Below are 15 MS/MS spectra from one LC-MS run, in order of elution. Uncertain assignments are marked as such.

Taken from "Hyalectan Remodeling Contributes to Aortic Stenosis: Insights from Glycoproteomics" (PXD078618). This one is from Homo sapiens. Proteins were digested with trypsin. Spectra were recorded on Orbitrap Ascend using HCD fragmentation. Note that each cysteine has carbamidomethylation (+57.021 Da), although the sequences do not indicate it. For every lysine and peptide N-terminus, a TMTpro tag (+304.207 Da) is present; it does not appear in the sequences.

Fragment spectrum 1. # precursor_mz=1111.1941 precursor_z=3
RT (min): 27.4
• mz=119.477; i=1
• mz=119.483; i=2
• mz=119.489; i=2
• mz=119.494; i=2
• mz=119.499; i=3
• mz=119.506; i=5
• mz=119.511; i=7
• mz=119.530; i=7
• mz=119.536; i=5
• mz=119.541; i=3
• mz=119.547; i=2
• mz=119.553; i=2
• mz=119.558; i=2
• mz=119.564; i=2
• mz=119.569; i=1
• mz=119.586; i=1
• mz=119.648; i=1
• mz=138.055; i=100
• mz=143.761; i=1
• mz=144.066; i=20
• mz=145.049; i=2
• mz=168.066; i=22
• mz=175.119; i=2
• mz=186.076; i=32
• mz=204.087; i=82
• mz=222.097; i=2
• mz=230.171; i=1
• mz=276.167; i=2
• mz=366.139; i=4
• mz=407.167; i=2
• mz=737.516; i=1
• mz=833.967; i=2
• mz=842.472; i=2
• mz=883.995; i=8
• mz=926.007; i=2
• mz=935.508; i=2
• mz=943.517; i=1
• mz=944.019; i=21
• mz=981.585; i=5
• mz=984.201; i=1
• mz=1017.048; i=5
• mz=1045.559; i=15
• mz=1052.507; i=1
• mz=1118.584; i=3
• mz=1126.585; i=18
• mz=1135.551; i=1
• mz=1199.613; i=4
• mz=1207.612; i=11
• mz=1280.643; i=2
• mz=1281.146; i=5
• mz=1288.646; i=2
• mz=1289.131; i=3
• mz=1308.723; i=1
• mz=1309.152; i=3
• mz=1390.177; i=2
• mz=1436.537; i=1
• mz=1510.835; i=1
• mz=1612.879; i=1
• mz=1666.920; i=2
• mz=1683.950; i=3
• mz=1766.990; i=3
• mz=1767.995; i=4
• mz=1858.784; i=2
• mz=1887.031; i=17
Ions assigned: 175.119 y1; 276.167 y2; 737.516 b1; 981.585 b3; 138.055 HexNAc fragment; 144.066 HexNAc fragment; 168.066 HexNAc-2H2O; 186.076 HexNAc-H2O; 204.087 HexNAc; 366.139 HexHexNAc; 842.472 Y0++; 944.019 Y1++; 1017.048 Y1+Fuc++; 1045.559 Y2++; 1118.584 Y2+Fuc++; 1126.585 Y3++; 1207.612 Y4++; 1288.646 Y5++; 1683.950 Y0; 1887.031 Y1
Candidate peptides:
#1 KEDALN(HexNAc5Hex3Fuc1)ETR (90%)
Mods: an N-glycan of composition HexNAc5Hex3Fuc1 on N6 | Error: +0.7 ppm | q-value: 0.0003

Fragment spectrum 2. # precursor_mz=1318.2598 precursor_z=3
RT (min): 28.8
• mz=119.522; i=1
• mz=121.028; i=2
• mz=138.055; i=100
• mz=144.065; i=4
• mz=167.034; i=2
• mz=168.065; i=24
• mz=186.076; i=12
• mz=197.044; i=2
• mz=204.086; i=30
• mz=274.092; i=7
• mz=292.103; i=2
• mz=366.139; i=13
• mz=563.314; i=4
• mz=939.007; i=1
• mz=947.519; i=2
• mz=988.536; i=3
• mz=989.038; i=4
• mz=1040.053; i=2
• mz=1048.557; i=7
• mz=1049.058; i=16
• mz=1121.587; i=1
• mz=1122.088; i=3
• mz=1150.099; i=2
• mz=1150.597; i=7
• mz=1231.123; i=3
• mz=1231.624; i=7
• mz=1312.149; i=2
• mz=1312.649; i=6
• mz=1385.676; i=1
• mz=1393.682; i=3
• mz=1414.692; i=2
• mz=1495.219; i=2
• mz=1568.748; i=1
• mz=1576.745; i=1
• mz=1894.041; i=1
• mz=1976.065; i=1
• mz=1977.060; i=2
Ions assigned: none
Candidate peptides: unidentified

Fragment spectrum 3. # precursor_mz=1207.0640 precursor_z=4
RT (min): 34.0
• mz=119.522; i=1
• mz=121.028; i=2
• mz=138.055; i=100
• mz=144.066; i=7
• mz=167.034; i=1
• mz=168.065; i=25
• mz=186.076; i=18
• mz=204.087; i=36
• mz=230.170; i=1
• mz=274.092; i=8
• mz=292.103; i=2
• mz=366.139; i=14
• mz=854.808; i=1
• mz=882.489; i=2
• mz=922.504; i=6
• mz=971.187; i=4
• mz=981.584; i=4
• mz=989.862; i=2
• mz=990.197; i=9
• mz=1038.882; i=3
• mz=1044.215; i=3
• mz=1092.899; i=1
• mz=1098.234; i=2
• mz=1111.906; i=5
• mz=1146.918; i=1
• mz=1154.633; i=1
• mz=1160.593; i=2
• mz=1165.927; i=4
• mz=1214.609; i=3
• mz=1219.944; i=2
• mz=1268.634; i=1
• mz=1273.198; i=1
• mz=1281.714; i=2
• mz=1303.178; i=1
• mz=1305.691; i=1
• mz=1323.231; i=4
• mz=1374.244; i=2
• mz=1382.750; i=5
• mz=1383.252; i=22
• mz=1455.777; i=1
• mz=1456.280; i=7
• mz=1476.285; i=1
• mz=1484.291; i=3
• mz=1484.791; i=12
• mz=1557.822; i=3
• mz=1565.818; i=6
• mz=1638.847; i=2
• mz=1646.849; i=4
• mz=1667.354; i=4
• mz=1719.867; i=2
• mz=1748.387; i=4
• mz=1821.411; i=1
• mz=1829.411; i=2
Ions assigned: none
Candidate peptides: no reliable match

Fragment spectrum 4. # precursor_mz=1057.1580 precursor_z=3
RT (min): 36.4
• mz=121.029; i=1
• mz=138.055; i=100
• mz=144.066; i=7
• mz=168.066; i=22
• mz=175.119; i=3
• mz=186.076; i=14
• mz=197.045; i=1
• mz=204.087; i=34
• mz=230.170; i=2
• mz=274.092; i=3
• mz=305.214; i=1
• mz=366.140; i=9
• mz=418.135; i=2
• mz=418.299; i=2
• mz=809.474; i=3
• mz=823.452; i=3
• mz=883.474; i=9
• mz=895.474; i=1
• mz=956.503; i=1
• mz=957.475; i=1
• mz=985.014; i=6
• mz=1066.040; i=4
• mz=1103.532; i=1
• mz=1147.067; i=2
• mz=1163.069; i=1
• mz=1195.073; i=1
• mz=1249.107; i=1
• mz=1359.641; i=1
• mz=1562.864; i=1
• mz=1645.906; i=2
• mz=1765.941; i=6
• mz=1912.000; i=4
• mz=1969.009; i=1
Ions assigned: 175.119 y1; 418.299 b1; 809.474 b4; 138.055 HexNAc fragment; 144.066 HexNAc fragment; 168.066 HexNAc-2H2O; 186.076 HexNAc-H2O; 204.087 HexNAc; 366.140 HexHexNAc; 883.474 Y1++; 956.503 Y1+Fuc++; 985.014 Y2++; 1066.040 Y3++; 1147.067 Y4++; 1562.864 Y0; 1765.941 Y1; 1912.000 Y1+Fuc; 1969.009 Y2; 305.214 cleaved tag
Candidate peptides:
#1 LYLDHNN(HexNAc4Hex4Fuc1)LTR (90%)
Mods: an N-glycan of composition HexNAc4Hex4Fuc1 on N7 | Error: +3.7 ppm | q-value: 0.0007

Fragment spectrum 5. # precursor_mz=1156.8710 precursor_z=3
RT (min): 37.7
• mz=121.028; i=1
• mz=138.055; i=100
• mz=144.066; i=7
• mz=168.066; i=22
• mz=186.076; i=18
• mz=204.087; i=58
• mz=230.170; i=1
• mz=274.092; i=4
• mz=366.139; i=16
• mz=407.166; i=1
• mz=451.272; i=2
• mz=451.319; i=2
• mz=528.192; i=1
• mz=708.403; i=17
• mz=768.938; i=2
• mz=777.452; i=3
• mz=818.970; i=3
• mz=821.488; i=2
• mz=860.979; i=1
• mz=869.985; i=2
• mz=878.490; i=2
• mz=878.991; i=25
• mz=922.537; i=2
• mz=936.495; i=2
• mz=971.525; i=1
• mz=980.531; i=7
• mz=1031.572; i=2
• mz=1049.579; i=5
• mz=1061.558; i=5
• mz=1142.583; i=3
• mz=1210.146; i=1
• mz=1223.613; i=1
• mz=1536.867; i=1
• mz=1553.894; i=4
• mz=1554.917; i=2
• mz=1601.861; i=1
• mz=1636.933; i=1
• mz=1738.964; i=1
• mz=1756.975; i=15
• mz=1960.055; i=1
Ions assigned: 451.319 y1; 708.403 y3; 821.488 y4; 922.537 y5; 138.055 HexNAc fragment; 144.066 HexNAc fragment; 168.066 HexNAc-2H2O; 186.076 HexNAc-H2O; 204.087 HexNAc; 366.139 HexHexNAc; 528.192 Hex2HexNAc; 777.452 Y0++; 878.991 Y1++; 980.531 Y2++; 1061.558 Y3++; 1142.583 Y4++; 1223.613 Y5++; 1553.894 Y0; 1756.975 Y1; 1960.055 Y2
Candidate peptides:
#1 GGNVTLPCK with an N-glycan of about 1915 Da, composition not settled (90%)

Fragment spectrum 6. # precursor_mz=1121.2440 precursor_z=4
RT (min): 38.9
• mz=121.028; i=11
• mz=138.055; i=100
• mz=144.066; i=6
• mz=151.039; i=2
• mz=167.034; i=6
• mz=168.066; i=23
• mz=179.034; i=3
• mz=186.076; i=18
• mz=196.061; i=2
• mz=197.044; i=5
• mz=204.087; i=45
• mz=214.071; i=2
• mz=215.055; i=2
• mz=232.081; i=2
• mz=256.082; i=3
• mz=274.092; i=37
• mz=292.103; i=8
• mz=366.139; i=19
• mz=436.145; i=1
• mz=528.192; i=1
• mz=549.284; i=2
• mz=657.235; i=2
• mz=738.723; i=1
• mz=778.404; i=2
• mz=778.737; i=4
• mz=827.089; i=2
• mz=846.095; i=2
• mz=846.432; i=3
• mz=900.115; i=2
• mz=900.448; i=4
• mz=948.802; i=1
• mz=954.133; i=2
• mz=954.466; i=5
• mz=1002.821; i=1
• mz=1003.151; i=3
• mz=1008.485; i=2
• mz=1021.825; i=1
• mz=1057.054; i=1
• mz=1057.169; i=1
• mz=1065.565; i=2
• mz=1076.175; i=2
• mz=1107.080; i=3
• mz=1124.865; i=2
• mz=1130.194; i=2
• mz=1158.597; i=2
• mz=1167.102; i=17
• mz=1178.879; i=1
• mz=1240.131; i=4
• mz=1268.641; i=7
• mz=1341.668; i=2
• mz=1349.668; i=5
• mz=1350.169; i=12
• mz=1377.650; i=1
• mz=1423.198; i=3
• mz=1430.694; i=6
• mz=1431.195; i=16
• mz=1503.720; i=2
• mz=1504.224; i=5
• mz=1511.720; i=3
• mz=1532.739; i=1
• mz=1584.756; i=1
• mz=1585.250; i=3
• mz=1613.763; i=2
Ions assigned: none
Candidate peptides: unknown

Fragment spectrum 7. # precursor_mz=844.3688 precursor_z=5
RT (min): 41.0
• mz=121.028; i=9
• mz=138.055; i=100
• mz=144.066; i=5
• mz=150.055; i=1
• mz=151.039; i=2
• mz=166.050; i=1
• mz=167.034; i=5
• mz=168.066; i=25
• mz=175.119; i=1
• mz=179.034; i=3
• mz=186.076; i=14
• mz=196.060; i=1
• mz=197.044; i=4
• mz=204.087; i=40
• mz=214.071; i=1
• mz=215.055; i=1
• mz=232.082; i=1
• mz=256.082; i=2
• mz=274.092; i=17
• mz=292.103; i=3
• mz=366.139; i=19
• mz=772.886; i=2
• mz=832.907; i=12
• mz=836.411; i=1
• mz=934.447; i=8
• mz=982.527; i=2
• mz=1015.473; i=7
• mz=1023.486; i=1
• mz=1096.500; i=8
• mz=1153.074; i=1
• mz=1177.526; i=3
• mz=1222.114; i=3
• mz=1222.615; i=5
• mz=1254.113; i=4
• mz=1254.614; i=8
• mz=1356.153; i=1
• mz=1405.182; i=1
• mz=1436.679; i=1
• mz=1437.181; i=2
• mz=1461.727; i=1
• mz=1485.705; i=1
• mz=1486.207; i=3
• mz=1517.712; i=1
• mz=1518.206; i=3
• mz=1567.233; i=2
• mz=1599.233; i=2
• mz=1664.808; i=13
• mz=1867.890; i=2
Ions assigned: none
Candidate peptides: unidentified

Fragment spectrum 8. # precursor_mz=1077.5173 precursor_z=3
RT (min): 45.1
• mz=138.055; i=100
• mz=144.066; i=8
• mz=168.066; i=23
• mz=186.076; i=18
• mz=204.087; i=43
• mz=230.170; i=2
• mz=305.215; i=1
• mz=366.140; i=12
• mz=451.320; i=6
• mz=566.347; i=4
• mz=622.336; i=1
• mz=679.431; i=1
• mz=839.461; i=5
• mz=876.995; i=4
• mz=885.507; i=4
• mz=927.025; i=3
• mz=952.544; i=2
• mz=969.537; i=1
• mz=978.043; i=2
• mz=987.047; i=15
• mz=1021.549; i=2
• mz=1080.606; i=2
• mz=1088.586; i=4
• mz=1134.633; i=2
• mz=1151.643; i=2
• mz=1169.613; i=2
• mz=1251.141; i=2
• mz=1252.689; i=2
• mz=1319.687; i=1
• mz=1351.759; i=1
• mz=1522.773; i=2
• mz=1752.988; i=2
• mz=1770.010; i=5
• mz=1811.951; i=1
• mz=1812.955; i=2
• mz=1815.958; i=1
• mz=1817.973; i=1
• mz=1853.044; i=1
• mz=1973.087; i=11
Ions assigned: 451.320 y1; 566.347 y2; 679.431 y3; 839.461 y4; 952.544 y5; 1080.606 y6; 1151.643 y7; 1252.689 y8; 1351.759 y9; 1319.687 b9; 138.055 HexNAc fragment; 144.066 HexNAc fragment; 168.066 HexNAc-2H2O; 186.076 HexNAc-H2O; 204.087 HexNAc; 366.140 HexHexNAc; 885.507 Y0++; 987.047 Y1++; 1088.586 Y2++; 1169.613 Y3++; 1770.010 Y0; 1973.087 Y1; 305.215 cleaved tag
Candidate peptides:
#1 N(HexNAc4Hex4)VTAQICIDK (90%)
Mods: an N-glycan of composition HexNAc4Hex4 on N1 | Error: +0.3 ppm | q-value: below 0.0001

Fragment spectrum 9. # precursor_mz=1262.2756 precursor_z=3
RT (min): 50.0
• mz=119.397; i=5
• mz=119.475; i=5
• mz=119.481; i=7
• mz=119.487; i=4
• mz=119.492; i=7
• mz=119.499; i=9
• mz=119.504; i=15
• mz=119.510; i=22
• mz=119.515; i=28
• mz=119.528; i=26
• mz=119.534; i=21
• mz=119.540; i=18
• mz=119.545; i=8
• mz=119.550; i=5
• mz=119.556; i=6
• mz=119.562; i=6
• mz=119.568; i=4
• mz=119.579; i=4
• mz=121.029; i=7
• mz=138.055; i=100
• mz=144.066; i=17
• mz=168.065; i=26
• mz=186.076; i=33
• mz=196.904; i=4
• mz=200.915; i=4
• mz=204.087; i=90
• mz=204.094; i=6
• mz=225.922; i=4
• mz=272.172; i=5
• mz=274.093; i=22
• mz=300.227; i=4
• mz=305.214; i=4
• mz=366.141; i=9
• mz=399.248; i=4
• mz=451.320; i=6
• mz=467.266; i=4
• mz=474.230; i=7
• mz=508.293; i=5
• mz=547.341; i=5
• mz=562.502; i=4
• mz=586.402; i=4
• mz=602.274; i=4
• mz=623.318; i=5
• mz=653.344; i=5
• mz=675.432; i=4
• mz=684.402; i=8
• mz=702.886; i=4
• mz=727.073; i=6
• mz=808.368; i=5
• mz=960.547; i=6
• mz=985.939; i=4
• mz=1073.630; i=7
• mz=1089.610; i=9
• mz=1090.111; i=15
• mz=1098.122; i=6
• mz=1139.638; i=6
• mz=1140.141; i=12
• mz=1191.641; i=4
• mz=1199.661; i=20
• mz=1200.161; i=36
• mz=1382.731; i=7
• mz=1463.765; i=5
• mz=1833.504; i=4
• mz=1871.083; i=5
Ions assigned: 451.320 y1; 547.341 b2; 684.402 b3; 399.248 b4++; 960.547 b5; 1073.630 b6; 675.432 y3-H2O; 138.055 HexNAc fragment; 144.066 HexNAc fragment; 168.065 HexNAc-2H2O; 186.076 HexNAc-H2O; 204.087 HexNAc; 274.093 NeuAc-H2O; 366.141 HexHexNAc; 1098.122 Y0++; 1199.661 Y1++; 305.214 cleaved tag; 1200.161 Y1++ 13C
Candidate peptides:
#1 LEHLYLNNNSIEK carrying about 1590 Da of N-glycan of unsettled composition (90%)

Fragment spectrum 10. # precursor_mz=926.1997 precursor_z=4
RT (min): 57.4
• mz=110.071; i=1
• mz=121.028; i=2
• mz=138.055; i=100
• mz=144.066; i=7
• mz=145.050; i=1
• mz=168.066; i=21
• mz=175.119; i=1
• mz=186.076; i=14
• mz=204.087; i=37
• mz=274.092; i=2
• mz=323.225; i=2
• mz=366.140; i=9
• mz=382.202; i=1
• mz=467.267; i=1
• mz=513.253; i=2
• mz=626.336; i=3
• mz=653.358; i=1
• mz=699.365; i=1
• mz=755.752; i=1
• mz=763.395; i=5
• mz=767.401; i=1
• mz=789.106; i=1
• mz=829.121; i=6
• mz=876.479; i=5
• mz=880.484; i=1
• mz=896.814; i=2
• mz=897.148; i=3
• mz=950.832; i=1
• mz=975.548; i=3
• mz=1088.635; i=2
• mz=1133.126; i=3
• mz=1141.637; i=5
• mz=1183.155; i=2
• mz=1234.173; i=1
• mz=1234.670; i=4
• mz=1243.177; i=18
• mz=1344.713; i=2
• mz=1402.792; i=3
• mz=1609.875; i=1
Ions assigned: 175.119 y1; 513.253 y4; 626.336 y5; 763.395 y6; 382.202 y6++; 876.479 y7; 975.548 y8; 1088.635 y9; 1402.792 y12; 653.358 b3; 767.401 b4; 880.484 b5; 138.055 HexNAc fragment; 144.066 HexNAc fragment; 168.066 HexNAc-2H2O; 186.076 HexNAc-H2O; 204.087 HexNAc; 366.140 HexHexNAc; 829.121 Y1+++; 896.814 Y2+++; 950.832 Y3+++; 1141.637 Y0++; 1243.177 Y1++; 1344.713 Y2++; 110.071 imm. H; 897.148 Y2+++ 13C
Candidate peptides:
#1 NSFN(HexNAc3Hex5)ISNLLVLHLSHNR (90%)
Mods: an N-glycan of composition HexNAc3Hex5 on N4 | Error: +1.6 ppm | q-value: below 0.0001

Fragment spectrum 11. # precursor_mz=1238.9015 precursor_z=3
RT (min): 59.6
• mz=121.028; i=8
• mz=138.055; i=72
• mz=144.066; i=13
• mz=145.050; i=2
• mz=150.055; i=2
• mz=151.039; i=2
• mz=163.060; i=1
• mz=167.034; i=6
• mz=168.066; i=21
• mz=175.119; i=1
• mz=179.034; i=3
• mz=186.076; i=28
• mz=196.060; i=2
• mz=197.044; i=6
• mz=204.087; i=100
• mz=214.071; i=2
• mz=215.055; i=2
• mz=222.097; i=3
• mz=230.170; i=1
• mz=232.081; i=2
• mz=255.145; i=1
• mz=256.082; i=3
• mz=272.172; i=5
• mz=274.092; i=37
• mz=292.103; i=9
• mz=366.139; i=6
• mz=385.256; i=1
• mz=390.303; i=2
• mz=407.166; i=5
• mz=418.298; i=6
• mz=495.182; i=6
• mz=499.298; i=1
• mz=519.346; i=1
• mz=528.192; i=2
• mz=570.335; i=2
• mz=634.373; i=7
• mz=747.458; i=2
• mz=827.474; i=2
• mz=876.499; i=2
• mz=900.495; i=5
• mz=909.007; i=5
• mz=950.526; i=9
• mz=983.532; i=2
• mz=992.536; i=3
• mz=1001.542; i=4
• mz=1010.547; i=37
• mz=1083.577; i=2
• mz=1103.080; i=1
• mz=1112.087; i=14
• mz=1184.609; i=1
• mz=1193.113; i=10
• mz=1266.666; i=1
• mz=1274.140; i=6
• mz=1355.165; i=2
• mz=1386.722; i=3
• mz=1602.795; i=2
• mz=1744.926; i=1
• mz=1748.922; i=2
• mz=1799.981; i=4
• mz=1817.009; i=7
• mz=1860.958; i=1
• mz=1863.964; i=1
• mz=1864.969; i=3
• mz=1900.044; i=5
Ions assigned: 175.119 y1; 272.172 y2; 385.256 y3; 499.298 y4; 570.335 y5; 827.474 y8; 418.298 b1; 519.346 b2; 634.373 b3; 747.458 b4; 876.499 b5; 255.145 y2-NH3; 390.303 a1; 138.055 HexNAc fragment; 144.066 HexNAc fragment; 168.066 HexNAc-2H2O; 186.076 HexNAc-H2O; 204.087 HexNAc; 274.092 NeuAc-H2O; 292.103 NeuAc; 366.139 HexHexNAc; 528.192 Hex2HexNAc; 909.007 Y0++; 1010.547 Y1++; 1083.577 Y1+Fuc++; 1112.087 Y2++; 1193.113 Y3++; 1274.140 Y4++; 1355.165 Y5++; 1817.009 Y0
Candidate peptides:
#1 ITDIEN(HexNAc4Hex4Fuc1NeuAc1)GSLANIPR (90%)
Mods: an N-glycan of composition HexNAc4Hex4Fuc1NeuAc1 on N6 | Error: -0.3 ppm | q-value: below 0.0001

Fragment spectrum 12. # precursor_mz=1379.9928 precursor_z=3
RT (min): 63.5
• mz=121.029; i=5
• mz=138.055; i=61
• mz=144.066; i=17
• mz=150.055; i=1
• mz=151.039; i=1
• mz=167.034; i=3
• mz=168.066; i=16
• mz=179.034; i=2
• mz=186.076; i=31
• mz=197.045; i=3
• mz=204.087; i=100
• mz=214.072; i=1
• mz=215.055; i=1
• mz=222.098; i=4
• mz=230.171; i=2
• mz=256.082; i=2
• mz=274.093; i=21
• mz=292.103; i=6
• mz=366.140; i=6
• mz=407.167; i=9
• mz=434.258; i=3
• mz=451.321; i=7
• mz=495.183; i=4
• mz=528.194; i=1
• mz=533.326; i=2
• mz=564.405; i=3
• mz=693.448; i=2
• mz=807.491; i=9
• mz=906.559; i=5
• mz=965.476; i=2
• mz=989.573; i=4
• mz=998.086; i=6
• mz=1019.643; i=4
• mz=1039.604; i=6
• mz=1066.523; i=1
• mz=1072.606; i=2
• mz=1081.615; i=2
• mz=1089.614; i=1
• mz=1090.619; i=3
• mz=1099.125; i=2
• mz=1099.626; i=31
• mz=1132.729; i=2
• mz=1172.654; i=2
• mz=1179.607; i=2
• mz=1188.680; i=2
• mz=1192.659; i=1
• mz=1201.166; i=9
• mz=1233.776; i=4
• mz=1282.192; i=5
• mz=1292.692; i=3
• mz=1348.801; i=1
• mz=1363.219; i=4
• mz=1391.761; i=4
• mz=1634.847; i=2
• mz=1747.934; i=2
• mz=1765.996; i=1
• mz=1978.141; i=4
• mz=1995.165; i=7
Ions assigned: 451.321 y1; 564.405 y2; 693.448 y3; 807.491 y4; 906.559 y5; 1019.643 y6; 1132.729 y7; 1233.776 y8; 1348.801 y9; 434.258 b1; 533.326 b2; 1089.614 b7; 1188.680 b8; 138.055 HexNAc fragment; 144.066 HexNAc fragment; 168.066 HexNAc-2H2O; 186.076 HexNAc-H2O; 204.087 HexNAc; 274.093 NeuAc-H2O; 292.103 NeuAc; 366.140 HexHexNAc; 528.194 Hex2HexNAc; 998.086 Y0++; 1099.626 Y1++; 1172.654 Y1+Fuc++; 1201.166 Y2++; 1282.192 Y3++; 1363.219 Y4++; 1995.165 Y0; 1090.619 b7 13C
Candidate peptides:
#1 EVN(HexNAc6Hex3Fuc1NeuAc1)DTLLVNELK selected as M+1 (90%)
Mods: an N-glycan of composition HexNAc6Hex3Fuc1NeuAc1 on N3 | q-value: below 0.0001

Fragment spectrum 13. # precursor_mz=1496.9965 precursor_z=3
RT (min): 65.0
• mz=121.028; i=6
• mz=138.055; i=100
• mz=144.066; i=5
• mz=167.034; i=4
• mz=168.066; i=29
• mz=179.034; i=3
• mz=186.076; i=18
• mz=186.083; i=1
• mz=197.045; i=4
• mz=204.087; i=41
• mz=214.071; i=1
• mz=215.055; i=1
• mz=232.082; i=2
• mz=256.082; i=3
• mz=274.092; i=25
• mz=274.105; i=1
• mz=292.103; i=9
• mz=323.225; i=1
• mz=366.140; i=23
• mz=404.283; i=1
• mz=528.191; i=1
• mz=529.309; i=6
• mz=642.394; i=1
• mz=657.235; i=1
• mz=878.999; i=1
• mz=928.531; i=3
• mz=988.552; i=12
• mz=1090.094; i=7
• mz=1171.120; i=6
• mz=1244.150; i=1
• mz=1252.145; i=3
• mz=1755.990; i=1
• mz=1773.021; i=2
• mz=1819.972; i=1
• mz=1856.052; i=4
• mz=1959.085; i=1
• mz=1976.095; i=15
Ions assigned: 529.309 y5; 642.394 y6; 404.283 b1; 138.055 HexNAc fragment; 144.066 HexNAc fragment; 168.066 HexNAc-2H2O; 186.076 HexNAc-H2O; 204.087 HexNAc; 274.092 NeuAc-H2O; 292.103 NeuAc; 366.140 HexHexNAc; 528.191 Hex2HexNAc; 657.235 HexHexNAcNeuAc; 988.552 Y1++; 1090.094 Y2++; 1171.120 Y3++; 1252.145 Y4++; 1773.021 Y0; 1976.095 Y1
Candidate peptides:
#1 VEAAQNLTLPGSLR, glycosylated (about 2716 Da of glycan, composition uncertain) (90%)

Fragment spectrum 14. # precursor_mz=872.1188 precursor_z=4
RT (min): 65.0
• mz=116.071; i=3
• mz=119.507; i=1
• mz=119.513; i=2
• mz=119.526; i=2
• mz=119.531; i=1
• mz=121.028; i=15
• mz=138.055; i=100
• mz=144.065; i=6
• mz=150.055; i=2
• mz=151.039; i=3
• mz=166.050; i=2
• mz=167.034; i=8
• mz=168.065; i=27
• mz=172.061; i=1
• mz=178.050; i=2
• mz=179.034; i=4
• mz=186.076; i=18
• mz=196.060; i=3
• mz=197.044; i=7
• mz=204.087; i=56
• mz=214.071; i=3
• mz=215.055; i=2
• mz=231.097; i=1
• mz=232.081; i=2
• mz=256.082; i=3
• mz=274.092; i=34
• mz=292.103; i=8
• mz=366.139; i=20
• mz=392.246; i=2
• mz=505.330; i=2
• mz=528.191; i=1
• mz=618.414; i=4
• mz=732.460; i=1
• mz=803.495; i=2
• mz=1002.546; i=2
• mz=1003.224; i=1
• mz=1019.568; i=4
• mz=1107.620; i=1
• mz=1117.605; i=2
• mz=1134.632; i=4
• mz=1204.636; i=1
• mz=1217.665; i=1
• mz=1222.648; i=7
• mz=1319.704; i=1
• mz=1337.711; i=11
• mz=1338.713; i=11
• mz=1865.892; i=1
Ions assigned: 116.071 y1; 231.097 y2; 392.246 b1; 505.330 b2; 618.414 b3; 732.460 b4; 803.495 b5; 1019.568 b7; 1002.546 b7-NH3; 138.055 HexNAc fragment; 144.065 HexNAc fragment; 168.065 HexNAc-2H2O; 186.076 HexNAc-H2O; 204.087 HexNAc; 366.139 HexHexNAc; 528.191 Hex2HexNAc; 1134.632 Y0; 1337.711 Y1; 1338.713 Y1 13C
Candidate peptides:
#1 SIINATDP plus an N-glycan near 2351 Da; its composition is open (90%)

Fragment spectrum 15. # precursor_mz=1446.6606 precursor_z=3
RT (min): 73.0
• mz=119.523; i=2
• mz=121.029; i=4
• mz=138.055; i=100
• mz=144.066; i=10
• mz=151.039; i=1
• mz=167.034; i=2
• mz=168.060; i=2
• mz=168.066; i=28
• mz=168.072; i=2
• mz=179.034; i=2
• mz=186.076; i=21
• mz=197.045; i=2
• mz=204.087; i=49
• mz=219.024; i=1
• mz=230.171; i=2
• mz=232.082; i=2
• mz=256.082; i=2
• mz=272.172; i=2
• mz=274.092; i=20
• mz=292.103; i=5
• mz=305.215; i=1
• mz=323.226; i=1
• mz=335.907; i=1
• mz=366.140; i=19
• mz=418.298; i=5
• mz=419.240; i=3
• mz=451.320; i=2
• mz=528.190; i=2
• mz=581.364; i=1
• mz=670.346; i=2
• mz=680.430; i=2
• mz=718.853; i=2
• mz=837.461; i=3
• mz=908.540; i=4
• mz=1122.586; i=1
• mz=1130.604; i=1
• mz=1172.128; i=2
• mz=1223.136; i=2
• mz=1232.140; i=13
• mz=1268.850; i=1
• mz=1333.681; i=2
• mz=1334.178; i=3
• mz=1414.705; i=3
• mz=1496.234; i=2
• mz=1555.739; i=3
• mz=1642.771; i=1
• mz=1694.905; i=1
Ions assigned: 272.172 y2; 419.240 y3; 837.461 y7; 418.298 b1; 581.364 b2; 680.430 b3; 908.540 b5; 138.055 HexNAc fragment; 144.066 HexNAc fragment; 168.066 HexNAc-2H2O; 186.076 HexNAc-H2O; 204.087 HexNAc; 366.140 HexHexNAc; 528.190 Hex2HexNAc; 1130.604 Y0++; 1232.140 Y1++; 1333.681 Y2++; 1414.705 Y3++; 305.215 cleaved tag; 1334.178 Y2++ 13C
Candidate peptides:
#1 IYVLDGTQNDTAFVFPR plus an N-glycan near 2077 Da; its composition is open, taking the precursor as the M+1 isotope peak (90%)